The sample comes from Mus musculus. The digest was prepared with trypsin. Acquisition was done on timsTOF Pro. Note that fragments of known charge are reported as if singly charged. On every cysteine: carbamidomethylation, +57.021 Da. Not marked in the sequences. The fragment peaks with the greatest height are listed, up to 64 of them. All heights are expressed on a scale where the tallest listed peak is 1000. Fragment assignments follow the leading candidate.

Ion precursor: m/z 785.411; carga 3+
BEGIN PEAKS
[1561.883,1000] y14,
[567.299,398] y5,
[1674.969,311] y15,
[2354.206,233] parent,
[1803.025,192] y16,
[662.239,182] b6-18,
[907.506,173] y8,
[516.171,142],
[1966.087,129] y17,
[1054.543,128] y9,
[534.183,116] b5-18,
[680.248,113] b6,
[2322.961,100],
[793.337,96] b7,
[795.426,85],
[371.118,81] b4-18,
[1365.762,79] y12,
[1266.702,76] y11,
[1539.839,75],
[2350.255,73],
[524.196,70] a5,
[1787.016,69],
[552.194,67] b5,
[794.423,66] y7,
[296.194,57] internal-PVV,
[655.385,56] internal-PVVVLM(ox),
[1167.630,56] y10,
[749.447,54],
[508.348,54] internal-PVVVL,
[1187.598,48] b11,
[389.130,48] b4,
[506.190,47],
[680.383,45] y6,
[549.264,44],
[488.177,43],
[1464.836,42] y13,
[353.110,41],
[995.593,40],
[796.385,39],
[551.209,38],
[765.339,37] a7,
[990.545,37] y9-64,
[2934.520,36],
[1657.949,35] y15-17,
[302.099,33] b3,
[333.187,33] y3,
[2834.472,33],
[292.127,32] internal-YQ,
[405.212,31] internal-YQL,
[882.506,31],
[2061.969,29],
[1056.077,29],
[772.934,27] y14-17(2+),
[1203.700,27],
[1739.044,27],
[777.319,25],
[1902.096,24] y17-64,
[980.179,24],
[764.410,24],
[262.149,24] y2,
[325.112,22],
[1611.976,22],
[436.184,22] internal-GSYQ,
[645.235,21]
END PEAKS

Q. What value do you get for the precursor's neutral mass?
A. 2353.211 Da, the result of (m/z minus 1.00728) times 3.

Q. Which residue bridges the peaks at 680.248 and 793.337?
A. gap=113.089; residue=leucine or isoleucine (L/I); residue mass=113.084

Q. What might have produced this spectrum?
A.
- EDGSYQLPVVVLM(ox)LNLPHASR (very high)